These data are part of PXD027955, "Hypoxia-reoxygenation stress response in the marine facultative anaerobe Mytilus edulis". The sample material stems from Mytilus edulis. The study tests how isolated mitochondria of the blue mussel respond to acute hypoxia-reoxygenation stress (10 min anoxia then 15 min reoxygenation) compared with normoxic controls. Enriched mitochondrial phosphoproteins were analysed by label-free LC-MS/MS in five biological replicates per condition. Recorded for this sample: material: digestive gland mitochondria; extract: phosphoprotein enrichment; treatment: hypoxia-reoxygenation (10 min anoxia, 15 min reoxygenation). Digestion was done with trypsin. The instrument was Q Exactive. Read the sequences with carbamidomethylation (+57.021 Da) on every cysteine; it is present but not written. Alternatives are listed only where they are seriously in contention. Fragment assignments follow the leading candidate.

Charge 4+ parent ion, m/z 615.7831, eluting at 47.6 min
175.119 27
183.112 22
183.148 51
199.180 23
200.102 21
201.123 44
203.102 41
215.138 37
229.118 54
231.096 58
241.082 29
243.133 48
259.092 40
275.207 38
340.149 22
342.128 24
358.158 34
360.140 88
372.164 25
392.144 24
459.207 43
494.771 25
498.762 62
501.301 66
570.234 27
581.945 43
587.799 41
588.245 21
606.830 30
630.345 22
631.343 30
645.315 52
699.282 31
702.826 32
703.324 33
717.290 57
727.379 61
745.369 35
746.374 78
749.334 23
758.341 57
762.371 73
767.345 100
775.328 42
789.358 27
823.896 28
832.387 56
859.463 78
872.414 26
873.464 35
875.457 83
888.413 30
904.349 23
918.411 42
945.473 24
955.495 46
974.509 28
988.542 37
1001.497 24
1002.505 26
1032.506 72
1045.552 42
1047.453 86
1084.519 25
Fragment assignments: y2 at 275.207, y4 at 501.301, y5 at 630.345, y6 at 745.369, y7 at 873.464, y8 at 974.509, y9 at 1045.552, y10 2+ at 587.799, y11 2+ at 645.315, y12 2+ at 702.826, y13 2+ at 767.345, y15 2+ at 872.414, y15 3+ at 581.945, b2 at 231.096, b3 at 360.140, b4 at 459.207, b5 at 588.245, b6 at 717.290, y13-H2O 2+ at 758.341, b3-H2O at 342.128, b5-H2O at 570.234, b6-H2O at 699.282, a2 at 203.102, int. EEV-H2O at 340.149, int. EEV at 358.158, y12 2+ isotope at 703.324
Proposed peptide: TEEVEEPIEDDEATKDEPEKK (0.99)
Modifications: none; Molecular formula: C102H162N24O46; Monoisotopic mass: 2459.1075 Da; Mass error: -1.7 ppm; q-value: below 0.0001; From protein: HSP90B (MEDL_30204, A0A8S3S5L7); Neutral mass: 2459.103 Da